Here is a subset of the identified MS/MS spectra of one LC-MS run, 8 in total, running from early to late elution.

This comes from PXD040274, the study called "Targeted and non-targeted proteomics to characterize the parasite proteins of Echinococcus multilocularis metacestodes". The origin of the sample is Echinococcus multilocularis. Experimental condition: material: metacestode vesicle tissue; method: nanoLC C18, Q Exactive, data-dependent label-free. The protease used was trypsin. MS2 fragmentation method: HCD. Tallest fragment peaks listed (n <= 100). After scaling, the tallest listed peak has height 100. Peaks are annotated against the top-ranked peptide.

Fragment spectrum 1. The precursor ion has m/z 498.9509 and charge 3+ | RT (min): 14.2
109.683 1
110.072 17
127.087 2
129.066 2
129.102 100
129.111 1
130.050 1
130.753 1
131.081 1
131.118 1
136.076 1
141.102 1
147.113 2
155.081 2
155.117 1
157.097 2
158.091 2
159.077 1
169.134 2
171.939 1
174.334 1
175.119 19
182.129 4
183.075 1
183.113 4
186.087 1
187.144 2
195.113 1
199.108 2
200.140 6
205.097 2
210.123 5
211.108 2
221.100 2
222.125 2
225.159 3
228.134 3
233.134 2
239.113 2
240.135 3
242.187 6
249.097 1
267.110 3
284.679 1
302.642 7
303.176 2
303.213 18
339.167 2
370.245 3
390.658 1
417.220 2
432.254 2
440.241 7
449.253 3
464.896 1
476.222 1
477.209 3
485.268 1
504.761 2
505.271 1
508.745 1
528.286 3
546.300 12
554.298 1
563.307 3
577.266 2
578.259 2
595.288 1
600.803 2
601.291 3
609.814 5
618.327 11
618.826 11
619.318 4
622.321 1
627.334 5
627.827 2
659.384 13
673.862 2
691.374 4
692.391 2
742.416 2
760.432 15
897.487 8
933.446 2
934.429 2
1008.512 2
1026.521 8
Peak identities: {"y1 +R": 175.12, "y2 +K": 303.21, "y3 +E": 432.25, "y4 +N": 546.30, "y5 +L": 659.38, "y6 +T": 760.43, "y7 +H": 897.49, "y7 2+": 449.25, "y8 +E": 1026.52, "y9 2+ +V": 563.31, "y10 2+ +Q": 627.33, "y11 2+ +K": 691.37, "b2 +LK": 242.19, "b3 +Q": 370.25, "y1-NH3": 158.09, "y4-H2O": 528.29, "y6-H2O": 742.42, "y7-H2O 2+": 440.24, "y8-H2O": 1008.51, "y8-H2O 2+": 504.76, "y9-H2O 2+": 554.30, "y10-H2O 2+": 618.33, "y10-NH3 2+": 618.83, "b2-NH3": 225.16, "internal QV-CO": 200.14, "internal QV": 228.13, "internal HT": 239.11, "internal EH-H2O": 249.10, "internal EH": 267.11, "Imm-H": 110.07}
Potential peptides:
  LKQVEHTLNEKR - confident
Modifications: none

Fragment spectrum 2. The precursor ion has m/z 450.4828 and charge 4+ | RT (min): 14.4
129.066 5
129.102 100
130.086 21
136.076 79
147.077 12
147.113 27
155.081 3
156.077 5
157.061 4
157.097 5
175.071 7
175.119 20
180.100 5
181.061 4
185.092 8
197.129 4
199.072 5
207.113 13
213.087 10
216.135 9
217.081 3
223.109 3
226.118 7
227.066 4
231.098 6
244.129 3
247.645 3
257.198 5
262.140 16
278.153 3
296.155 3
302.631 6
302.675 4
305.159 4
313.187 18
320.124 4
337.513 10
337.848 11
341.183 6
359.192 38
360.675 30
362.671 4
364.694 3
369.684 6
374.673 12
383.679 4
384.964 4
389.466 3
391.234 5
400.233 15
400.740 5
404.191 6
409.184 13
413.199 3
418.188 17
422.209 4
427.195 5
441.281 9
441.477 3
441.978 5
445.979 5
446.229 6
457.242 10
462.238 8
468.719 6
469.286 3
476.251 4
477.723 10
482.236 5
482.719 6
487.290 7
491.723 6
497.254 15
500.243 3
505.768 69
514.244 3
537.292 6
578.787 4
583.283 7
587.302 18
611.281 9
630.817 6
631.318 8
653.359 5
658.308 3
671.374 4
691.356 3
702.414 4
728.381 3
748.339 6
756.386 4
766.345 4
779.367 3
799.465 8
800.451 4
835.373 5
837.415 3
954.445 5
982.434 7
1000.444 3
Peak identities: {"y1 +K": 147.11, "y2 +D": 262.14, "y3 +P": 359.19, "y3 2+": 180.10, "y4 +K": 487.29, "y6 +SK": 702.41, "y7 +P": 799.47, "y7 2+": 400.23, "y12 2+": 728.38, "y12 4+": 364.69, "y13 4+ +V": 389.47, "b4": 500.24, "b6 +EH": 766.35, "b6 2+": 383.68, "b7 2+ +S": 427.20, "b8 +F": 1000.44, "y1-H2O": 129.10, "y1-NH3": 130.09, "y2-H2O": 244.13, "y3-H2O": 341.18, "y4-H2O": 469.29, "y7-H2O 2+": 391.23, "b2-H2O": 227.07, "b4-H2O": 482.24, "b5-H2O": 611.28, "b6-H2O": 748.34, "b6-H2O 2+": 374.67, "b7-H2O": 835.37, "b7-H2O 2+": 418.19, "b8-H2O": 982.43, "b8-H2O 2+": 491.72, "a2": 217.08, "p-H2O 4+": 445.98, "p-NH3 4+": 446.23, "internal PSK": 313.19, "internal PSKK": 441.28, "internal PSKKPD": 653.36}
Potential peptides:
  EDVREHSFPSKKPDK - confident
Modifications: none

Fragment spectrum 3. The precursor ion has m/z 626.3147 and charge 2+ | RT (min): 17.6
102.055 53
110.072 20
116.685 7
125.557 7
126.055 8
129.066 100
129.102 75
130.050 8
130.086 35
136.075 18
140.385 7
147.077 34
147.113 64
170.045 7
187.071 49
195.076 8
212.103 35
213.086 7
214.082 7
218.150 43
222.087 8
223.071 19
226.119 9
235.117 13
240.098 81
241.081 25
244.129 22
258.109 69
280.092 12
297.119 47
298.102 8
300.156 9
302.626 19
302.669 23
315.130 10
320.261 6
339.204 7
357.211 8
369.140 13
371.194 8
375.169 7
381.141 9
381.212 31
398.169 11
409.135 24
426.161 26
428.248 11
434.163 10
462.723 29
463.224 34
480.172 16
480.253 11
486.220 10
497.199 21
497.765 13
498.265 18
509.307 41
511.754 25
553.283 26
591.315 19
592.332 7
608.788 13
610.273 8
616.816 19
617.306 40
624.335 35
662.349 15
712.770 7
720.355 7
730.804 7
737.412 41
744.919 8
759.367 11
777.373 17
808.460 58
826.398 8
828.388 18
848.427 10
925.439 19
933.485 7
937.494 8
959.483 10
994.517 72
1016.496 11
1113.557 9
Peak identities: {"y1 +K": 147.11, "y2 +A": 218.15, "y3 +Y": 381.21, "y4 +K": 509.31, "y5 +D": 624.34, "y6 +L": 737.41, "y7 +A": 808.46, "y8 +E": 937.49, "y9 +G": 994.52, "y9 2+": 497.77, "b2 +EQ": 258.11, "b3 +G": 315.13, "y1-H2O": 129.10, "y1-NH3": 130.09, "y10-NH3 2+": 553.28, "b2-H2O": 240.10, "b2-NH3": 241.08, "b3-H2O": 297.12, "b3-NH3": 298.10, "b4-H2O": 426.16, "b5-H2O": 497.20, "b6-H2O": 610.27, "a1": 102.06, "p-H2O 2+": 617.31, "internal GE": 187.07, "internal DK": 244.13, "internal ALD": 300.16, "internal LDK": 357.21, "internal GEAL": 371.19, "internal ALDK": 428.25, "Imm-Y": 136.08}
Potential peptides:
  EQGEALDKYAK - confident
Modifications: none

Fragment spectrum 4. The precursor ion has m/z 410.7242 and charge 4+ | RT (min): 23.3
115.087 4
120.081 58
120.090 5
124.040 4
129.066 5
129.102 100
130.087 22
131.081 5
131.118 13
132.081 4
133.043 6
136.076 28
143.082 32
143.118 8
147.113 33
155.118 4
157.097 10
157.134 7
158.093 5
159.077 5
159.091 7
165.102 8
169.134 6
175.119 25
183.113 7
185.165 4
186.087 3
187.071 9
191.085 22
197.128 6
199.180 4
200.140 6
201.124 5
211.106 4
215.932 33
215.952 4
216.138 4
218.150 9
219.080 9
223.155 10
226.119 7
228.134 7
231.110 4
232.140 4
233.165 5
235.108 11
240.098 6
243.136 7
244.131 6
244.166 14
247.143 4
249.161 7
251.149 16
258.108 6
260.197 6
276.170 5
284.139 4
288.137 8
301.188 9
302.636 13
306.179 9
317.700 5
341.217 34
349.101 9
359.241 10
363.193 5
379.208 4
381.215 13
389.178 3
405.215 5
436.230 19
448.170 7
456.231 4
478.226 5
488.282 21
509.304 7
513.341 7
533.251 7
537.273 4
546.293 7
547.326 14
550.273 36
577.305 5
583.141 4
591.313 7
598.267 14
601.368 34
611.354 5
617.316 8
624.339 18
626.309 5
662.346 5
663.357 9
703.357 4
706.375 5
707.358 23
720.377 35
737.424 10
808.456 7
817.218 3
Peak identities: {"y1 +K": 147.11, "y2 +A": 218.15, "y3 +Y": 381.22, "y4 +K": 509.30, "y5 +D": 624.34, "y6 +L": 737.42, "y7 +A": 808.46, "y11 2+": 626.31, "y1-H2O": 129.10, "y1-NH3": 130.09, "y2-H2O": 200.14, "y2-NH3": 201.12, "y11-H2O 2+": 617.32, "b12-NH3 2+": 703.36, "a2": 233.17, "internal GEA-H2O": 240.10, "internal GEA": 258.11, "internal FKE": 405.22, "internal DKYA": 478.23, "Imm-F": 120.08, "Imm-Y": 136.08}
Potential peptides:
  IFKEQGEALDKYAK - confident
Modifications: none
Likely co-fragmented peptide: VGINGFGR (2+, m/z 410.23): b2 157.10, y1 175.12, y2 232.14, y3 379.21, y4 436.23, y5 550.27, y6 663.36, y7 720.38

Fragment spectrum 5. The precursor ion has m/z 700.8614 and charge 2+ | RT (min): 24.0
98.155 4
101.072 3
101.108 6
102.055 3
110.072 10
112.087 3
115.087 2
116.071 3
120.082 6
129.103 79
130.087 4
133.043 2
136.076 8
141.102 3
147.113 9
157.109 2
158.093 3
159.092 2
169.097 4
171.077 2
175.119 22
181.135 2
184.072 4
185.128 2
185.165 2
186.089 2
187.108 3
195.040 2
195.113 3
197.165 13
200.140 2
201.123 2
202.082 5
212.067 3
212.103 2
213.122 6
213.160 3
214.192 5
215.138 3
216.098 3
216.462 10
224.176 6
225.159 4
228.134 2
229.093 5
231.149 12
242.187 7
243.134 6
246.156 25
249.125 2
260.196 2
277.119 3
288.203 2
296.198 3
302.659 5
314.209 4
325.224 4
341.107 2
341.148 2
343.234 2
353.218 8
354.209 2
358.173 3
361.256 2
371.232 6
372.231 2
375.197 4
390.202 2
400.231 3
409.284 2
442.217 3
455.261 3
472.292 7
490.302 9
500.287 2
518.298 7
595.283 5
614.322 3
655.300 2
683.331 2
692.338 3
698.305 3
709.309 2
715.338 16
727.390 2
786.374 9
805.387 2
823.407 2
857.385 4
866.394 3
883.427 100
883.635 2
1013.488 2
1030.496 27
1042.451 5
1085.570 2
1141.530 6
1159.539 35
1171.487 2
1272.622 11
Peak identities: {"y1 +R": 175.12, "y2 +A": 246.16, "y3 +E": 375.20, "y6 +PNE": 715.34, "y6 2+": 358.17, "y7 +A": 786.37, "y8 +P": 883.43, "y8 2+": 442.22, "y9 +F": 1030.50, "y10 +E": 1159.54, "y11 +I": 1272.62, "b2 +KI": 242.19, "b3 +E": 371.23, "b4 +F": 518.30, "y1-H2O": 157.11, "y1-NH3": 158.09, "y6-NH3": 698.31, "y8-NH3": 866.39, "y10-H2O": 1141.53, "b2-H2O": 224.18, "b2-NH3": 225.16, "b3-H2O": 353.22, "b4-H2O": 500.29, "a1": 101.11, "a2": 214.19, "a3": 343.23, "a4": 490.30, "internal PA-CO": 141.10, "internal PA": 169.10, "internal PN": 212.10, "internal IE-CO": 215.14, "internal IE": 243.13, "internal EF-CO": 249.13, "internal EF": 277.12, "internal PNE": 341.15, "internal IEF": 390.20, "Imm-E": 102.06, "Imm-R-NH3": 112.09, "Imm-F": 120.08}
Potential peptides:
  KIEFPAPNEEAR - confident
Modifications: none

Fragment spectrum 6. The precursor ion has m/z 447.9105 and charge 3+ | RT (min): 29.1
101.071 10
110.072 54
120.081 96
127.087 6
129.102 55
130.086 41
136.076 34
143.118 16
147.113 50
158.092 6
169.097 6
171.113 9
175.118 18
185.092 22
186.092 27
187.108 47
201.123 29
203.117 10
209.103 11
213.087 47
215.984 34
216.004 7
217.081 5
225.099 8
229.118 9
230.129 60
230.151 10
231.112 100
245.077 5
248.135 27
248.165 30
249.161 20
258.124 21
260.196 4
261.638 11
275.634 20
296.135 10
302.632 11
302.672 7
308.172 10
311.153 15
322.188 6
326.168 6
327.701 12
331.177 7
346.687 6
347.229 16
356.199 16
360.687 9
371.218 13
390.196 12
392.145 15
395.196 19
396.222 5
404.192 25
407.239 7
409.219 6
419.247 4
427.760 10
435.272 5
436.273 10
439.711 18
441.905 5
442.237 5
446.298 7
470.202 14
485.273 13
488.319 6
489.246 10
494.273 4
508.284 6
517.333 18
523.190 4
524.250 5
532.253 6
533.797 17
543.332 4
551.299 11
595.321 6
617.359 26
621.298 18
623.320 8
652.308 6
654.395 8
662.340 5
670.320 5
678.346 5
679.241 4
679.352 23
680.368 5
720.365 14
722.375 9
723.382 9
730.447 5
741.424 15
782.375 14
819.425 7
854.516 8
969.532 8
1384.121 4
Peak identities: {"y1 +K": 147.11, "y2 +T": 248.17, "y3 +V": 347.23, "y4 +V": 446.30, "y5 +A": 517.33, "y6 +H": 654.40, "y6 2+": 327.70, "y7 +S": 741.42, "y7 2+": 371.22, "y8 +L": 854.52, "y8 2+": 427.76, "y9 +D": 969.53, "y9 2+": 485.27, "y10 2+ +P": 533.80, "y10 3+": 356.20, "y1-H2O": 129.10, "y1-NH3": 130.09, "y2-H2O": 230.15, "y8-NH3 2+": 419.25, "b2-H2O": 258.12, "b4-H2O": 470.20, "b6-H2O": 670.32, "b7-H2O 2+": 404.19, "b8-H2O 2+": 439.71, "b9-H2O 2+": 489.25, "a1": 101.07, "a2": 248.14, "p-H2O 3+": 441.91, "p-NH3 3+": 442.24, "internal SHA": 296.14, "internal HAV": 308.17, "internal HAVV": 407.24, "internal LSHA": 409.22, "internal PDLSHA": 621.30, "Imm-H": 110.07, "Imm-F": 120.08}
Potential peptides:
  QFPDLSHAVVTK - confident
Modifications: none

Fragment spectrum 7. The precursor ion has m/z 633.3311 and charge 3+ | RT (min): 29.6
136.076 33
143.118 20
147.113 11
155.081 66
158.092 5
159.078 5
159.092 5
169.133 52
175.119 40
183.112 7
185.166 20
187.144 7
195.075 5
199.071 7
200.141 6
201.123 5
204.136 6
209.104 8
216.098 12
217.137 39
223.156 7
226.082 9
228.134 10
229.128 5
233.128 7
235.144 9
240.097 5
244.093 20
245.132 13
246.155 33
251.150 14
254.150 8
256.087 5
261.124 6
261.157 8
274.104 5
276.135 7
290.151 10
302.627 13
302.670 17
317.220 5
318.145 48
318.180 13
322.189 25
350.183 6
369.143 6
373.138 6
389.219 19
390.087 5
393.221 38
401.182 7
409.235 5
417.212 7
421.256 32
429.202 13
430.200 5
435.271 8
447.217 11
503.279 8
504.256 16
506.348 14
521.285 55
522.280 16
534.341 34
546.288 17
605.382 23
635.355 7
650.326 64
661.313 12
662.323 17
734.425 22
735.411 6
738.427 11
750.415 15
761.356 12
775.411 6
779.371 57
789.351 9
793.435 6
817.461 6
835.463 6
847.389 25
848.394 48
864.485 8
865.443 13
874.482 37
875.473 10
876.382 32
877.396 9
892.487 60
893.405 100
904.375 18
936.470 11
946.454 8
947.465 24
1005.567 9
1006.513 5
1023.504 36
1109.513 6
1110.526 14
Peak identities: {"y1 +R": 175.12, "y2 +A": 246.16, "y3 +F": 393.22, "y4 +Q": 521.29, "y5 +E": 650.33, "y6 +E": 779.37, "y7 +N": 893.41, "y7 2+": 447.22, "y8 +I": 1006.51, "b4": 421.26, "b5 +L": 534.34, "b6 +A": 605.38, "b7 +E": 734.43, "b8 +T": 835.46, "b9 +G": 892.49, "b10 +I": 1005.57, "y1-NH3": 158.09, "y2-NH3": 229.13, "y4-NH3": 504.26, "y6-H2O": 761.36, "y7-NH3": 876.38, "b8-H2O": 817.46, "b8-H2O 2+": 409.24, "b9-H2O": 874.48, "a2": 185.17, "a5": 506.35, "internal TG": 159.08, "internal IN-CO": 200.14, "internal AH": 209.10, "internal NE-CO": 216.10, "internal HL-CO": 223.16, "internal NE-H2O": 226.08, "internal IN": 228.13, "internal NE": 244.09, "internal HL": 251.15, "internal QF": 276.14, "internal LAH": 322.19, "internal NEE": 373.14, "internal LAHL": 435.27}
Potential peptides:
  VLAHLAETGINEEQFAR - confident
Modifications: none
Likely co-fragmented peptide: GPYVWDVEGNK (2+, m/z 632.30): y1 147.11, b2 155.08, y2 261.16, b3 318.15, y3 318.18, b4 417.21, y5 546.29, y6 661.31, y7 847.39

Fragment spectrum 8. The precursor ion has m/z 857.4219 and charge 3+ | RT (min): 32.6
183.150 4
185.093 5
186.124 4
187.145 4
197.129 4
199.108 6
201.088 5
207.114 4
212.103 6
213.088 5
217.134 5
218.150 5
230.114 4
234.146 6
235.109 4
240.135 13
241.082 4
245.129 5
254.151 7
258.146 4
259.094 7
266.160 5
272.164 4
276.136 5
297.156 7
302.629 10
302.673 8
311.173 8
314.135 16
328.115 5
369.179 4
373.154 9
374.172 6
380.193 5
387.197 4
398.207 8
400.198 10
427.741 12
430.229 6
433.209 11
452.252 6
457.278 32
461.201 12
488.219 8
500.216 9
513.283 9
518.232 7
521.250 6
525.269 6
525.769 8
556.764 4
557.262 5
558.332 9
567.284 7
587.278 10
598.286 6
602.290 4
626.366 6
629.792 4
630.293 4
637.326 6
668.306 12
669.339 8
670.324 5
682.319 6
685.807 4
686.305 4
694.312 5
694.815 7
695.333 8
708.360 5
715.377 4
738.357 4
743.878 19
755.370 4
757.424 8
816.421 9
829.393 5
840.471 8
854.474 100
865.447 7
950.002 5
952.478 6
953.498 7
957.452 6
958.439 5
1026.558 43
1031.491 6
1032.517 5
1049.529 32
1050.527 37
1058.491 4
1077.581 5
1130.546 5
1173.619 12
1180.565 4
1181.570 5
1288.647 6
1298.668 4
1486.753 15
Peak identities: {"y2 +AK": 218.15, "y5 +PAA": 457.28, "y6 +T": 558.33, "y8 +AQ": 757.42, "y9 +P": 854.47, "y9 2+": 427.74, "y13": 1298.67, "b2 +EE": 259.09, "b4 +KM": 518.23, "y3-NH3": 272.16, "b2-H2O": 241.08, "b3-H2O": 369.18, "b3-H2O 2+": 185.09, "b4-H2O": 500.22, "b6-H2O": 668.31, "internal PAA": 240.14, "internal PAQ": 297.16, "internal PAAA": 311.17, "internal PFE": 374.17, "internal PAQT": 398.21, "internal PFEN": 488.22}
Potential peptides:
  EEKMPAPFENVEDTVPAQTPAAAK - fairly confident
Modifications: none
Likely co-fragmented peptide: HKTEADFQTAEEMPSGLQDAFSK (3+, m/z 856.40): y2 234.15, b2 266.16, y4 452.25, b6 682.32, b7 829.39, y8 865.45, y9 952.48, b8 957.45, y10 1049.53, b9 1058.49, y11 1180.57